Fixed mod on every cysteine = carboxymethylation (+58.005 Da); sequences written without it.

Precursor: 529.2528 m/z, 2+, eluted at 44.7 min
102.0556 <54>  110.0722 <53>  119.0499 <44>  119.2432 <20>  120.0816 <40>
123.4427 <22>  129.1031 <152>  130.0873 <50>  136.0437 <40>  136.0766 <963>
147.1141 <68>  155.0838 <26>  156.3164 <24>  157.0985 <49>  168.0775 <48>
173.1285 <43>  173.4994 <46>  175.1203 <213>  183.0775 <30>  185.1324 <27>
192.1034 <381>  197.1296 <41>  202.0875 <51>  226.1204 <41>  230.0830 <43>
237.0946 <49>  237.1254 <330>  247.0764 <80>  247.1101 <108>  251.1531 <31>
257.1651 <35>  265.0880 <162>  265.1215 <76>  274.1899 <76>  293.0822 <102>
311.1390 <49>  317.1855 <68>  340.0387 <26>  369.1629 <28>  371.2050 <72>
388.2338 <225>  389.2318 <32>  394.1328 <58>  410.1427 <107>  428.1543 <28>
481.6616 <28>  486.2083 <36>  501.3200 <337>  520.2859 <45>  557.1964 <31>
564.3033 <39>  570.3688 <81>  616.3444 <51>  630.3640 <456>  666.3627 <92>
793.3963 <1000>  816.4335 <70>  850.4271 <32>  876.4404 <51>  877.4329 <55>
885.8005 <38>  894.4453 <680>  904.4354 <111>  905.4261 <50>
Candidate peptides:
#1 YTM(diox)EINVR (confidence 90%)
Mods: dioxidation on M3
Chemical formula: C44H72N12O16S
Calculated monoisotopic mass: 1056.4910 Da
Matched intensity: 70%
Backbone bonds with an ion: 7 of 7
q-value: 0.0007
Precursor neutral mass: 1056.491 Da
Labelled peaks:
793.3963	y6
136.0766	imm(Y)
894.4453	y7
630.3640	y5
501.3200	y4
237.1254	a2
388.2338	y3
175.1203	y1
265.0880	TM(diox) internal
247.1101	b2-H2O
410.1427	b3-H2O
293.0822	M(diox)E internal
247.0764	TM(diox)-H2O internal
274.1899	y2
265.1215	b2
371.2050	y3-NH3
394.1328	TM(diox)E internal
102.0556	imm(E)
876.4404	y7-H2O
237.0946	TM(diox)-CO internal
257.1651	y2-NH3
557.1964	b4
428.1543	b3

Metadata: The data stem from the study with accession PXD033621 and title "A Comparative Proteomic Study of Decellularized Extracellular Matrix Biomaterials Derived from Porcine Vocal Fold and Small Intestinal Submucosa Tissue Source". Sample organism: Sus scrofa. Experimental condition: material: small intestinal submucosa; treatment: decellularized (commercial). Protein cleavage by trypsin. Data were collected on Orbitrap Fusion.